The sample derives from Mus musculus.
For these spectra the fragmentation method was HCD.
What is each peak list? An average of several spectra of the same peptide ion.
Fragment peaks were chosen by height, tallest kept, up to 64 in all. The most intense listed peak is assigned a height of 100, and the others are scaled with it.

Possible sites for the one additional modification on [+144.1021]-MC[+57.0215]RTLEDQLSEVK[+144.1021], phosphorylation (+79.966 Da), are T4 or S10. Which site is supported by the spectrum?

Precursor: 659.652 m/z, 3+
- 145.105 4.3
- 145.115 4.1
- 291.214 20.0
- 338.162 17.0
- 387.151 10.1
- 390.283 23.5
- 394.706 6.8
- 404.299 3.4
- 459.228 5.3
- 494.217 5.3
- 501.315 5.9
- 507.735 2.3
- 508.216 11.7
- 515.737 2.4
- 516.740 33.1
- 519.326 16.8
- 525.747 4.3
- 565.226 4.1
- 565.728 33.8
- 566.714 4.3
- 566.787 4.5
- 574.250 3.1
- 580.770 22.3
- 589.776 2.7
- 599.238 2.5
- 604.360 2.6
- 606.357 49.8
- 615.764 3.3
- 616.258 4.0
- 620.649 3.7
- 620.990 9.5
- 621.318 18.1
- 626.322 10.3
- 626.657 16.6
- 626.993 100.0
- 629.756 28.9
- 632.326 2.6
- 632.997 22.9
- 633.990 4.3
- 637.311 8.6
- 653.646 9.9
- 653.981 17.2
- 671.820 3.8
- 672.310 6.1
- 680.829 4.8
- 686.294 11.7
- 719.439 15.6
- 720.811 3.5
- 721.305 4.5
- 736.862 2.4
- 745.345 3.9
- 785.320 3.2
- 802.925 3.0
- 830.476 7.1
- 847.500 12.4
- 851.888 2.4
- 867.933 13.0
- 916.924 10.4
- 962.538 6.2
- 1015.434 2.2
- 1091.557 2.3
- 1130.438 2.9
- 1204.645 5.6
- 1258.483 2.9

Modification site T4, peptide [+144.1021]-MC[+57.0215]RT[+79.9663]LEDQLSEVK[+144.1021]. Looking at b7^2 at 565.728, y4 at 606.357 and b8^2 at 629.756, the match is with T4, not with S10.

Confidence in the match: secure
Peak identities: 291.214: y1, 338.162: b4-H3PO4^2, 387.151: b4^2, 390.283: y2, 394.706: b5-H3PO4^2, 459.228: b6-H3PO4^2, 501.315: y3-H2O, 508.216: b6^2, 516.740: b7-H3PO4^2, 519.326: y3, 565.728: b7^2, 580.770: b8-H3PO4^2, 606.357: y4, 626.993: precursor-H3PO4^3, 629.756: b8^2, 637.311: b9-H3PO4^2, 653.646: precursor-H2O^3, 653.981: precursor-NH3^3, 680.829: b10-H3PO4^2, 686.294: b9^2, 719.439: y5, 720.811: b10-H2O^2, 721.305: b10-NH3^2, 745.345: b11-H3PO4^2, 785.320: b11-H2O^2, 830.476: y6-NH3, 847.500: y6, 962.538: y7, 1015.434: b6, 1091.557: y8, 1130.438: b7, 1204.645: y9